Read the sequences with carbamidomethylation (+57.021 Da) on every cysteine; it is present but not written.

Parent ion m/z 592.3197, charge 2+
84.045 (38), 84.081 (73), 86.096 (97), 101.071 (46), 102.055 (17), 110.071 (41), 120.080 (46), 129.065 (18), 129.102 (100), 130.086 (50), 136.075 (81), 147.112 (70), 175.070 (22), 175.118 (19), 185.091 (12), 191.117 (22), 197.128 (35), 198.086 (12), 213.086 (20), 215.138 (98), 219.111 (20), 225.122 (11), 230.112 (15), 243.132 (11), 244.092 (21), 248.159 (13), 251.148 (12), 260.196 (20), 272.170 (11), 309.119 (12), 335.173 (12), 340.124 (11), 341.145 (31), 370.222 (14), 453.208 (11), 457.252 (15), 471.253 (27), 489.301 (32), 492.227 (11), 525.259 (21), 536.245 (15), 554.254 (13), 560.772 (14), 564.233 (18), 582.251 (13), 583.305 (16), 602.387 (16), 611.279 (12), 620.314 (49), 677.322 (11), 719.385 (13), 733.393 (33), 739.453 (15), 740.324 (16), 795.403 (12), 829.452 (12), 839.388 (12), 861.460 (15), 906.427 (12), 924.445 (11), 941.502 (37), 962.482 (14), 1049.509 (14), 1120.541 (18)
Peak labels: y1-H2O (129.102), a2 (215.138), Imm-L/I (86.096), Imm-K-NH3 (84.081), y1 (147.112), y1-NH3 (130.086), Imm-Q (101.071), Imm-H (110.071), Imm-E-H2O (84.045), y8 (941.502), y4 (489.301), y8++ (471.253), y2 (260.196), b5-H2O (564.233), a1 (102.055), precursor-H2O++ (583.305), y5 (602.387), y6 (739.453), y6++ (370.222), b5 (582.251), a5 (554.254), b8-H2O (906.427), b2 (243.132), b8 (924.445), int. SDH (340.124), b2-H2O (225.122), b6-H2O (677.322), int. ISDH (453.208)
Shortlist: {"EISDHITQLK": 0.99}
Modified residues: none; Elemental formula: C51H86N14O18; Calculated mass: 1182.6245 Da; Precursor error: +0.3 ppm; Backbone bonds with an ion: 6 of 9

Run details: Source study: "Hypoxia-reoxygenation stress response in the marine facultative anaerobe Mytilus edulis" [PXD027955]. The sample under study is from Mytilus edulis. Recorded for this sample: material: digestive gland mitochondria; extract: phosphoprotein enrichment; treatment: hypoxia-reoxygenation (10 min anoxia, 15 min reoxygenation). Cleavage enzyme: trypsin. The peptides were measured on Q Exactive.